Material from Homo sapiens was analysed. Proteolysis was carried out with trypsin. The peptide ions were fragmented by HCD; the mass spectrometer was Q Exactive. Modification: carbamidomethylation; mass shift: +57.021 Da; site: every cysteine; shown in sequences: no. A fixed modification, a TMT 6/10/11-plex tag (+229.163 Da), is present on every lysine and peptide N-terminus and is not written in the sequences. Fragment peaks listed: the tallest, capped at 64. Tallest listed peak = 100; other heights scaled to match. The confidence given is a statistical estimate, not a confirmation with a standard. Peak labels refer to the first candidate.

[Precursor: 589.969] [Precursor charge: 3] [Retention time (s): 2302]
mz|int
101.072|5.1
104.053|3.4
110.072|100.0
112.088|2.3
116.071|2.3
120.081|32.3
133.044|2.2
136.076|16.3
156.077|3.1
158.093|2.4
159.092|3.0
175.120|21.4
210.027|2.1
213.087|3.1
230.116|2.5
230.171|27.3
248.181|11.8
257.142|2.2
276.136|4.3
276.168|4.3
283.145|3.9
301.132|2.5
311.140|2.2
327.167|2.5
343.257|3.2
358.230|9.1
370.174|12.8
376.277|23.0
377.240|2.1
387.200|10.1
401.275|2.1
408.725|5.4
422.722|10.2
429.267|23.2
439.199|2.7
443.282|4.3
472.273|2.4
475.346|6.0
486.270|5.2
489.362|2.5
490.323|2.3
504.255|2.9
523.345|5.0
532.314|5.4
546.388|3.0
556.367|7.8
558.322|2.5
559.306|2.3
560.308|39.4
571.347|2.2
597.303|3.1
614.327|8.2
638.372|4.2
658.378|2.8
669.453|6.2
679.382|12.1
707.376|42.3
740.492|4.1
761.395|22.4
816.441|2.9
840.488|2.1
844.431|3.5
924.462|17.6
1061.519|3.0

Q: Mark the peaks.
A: 101.072 -> immonium Q, 104.053 -> immonium M, 110.072 -> immonium H, 112.088 -> immonium R-NH3, 120.081 -> immonium F, 136.076 -> immonium Y, 158.093 -> y1-NH3, 175.120 -> y1, 213.087 -> int PD, 230.171 -> tag ion, 276.136 -> int FQ, 283.145 -> int YF-CO, 301.132 -> int HY, 311.140 -> int YF, 358.230 -> b1, 370.174 -> y3-NH3, 387.200 -> y3, 401.275 -> a2, 422.722 -> b5++, 429.267 -> b2, 439.199 -> int YFQ, 486.270 -> y4, 504.255 -> b6++, 532.314 -> a3, 560.308 -> b3, 597.303 -> y5-NH3, 614.327 -> y5, 679.382 -> a4, 707.376 -> b4, 761.395 -> y6, 816.441 -> a5, 844.431 -> b5, 924.462 -> y7, 1061.519 -> y8

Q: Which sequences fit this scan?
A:
- QAMFHYFQVPDR, 99%